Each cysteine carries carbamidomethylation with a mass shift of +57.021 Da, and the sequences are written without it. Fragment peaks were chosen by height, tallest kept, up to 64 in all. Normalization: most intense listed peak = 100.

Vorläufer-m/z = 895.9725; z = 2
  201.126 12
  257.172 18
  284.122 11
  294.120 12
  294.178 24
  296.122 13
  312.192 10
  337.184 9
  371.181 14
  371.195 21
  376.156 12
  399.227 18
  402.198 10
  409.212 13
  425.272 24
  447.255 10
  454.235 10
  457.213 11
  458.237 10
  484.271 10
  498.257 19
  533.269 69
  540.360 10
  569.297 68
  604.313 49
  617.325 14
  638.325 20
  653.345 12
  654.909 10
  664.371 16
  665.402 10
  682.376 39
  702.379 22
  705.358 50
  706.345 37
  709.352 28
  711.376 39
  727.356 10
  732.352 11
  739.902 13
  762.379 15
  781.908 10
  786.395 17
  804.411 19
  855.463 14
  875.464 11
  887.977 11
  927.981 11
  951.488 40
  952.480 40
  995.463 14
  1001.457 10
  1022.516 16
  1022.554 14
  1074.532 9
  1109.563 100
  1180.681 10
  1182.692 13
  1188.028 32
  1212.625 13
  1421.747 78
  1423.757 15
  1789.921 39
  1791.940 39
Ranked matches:
1. IAADPTISAFVTANAGSGK (99%)
Mass error: +5.3 ppm | Matched intensity: 39% | Protein match: DNA 3'-5' helicase (addA, A0A0H3CCR6) | Measured neutral mass: 1789.930 Da | Order taken from the database: I1-D4, P5-T6, N14-K19
Assignments:
| m/z | ion |
|---|---|
| 1109.563 | y12+ |
| 533.269 | y6+ |
| 569.297 | b6+ |
| 705.358 | y8+ |
| 604.313 | y7+ |
| 951.488 | y10+ |
| 682.376 | b7+ |
| 371.195 | b4+ |
| 804.411 | y9+ |
| 399.227 | int. PTIS |
| 786.395 | y9-H2O+ |
| 664.371 | b7-H2O+ |
| 1022.516 | y11+ |
| 653.345 | y14-H2O++ |
| 312.192 | int. PTI |
| 402.198 | y5-NH3+ |

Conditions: The sample is from Caulobacter vibrioides NA1000. The sample: strain: NA1000; material: whole cells. Protein cleavage by trypsin. Acquisition instrument: timsTOF Pro.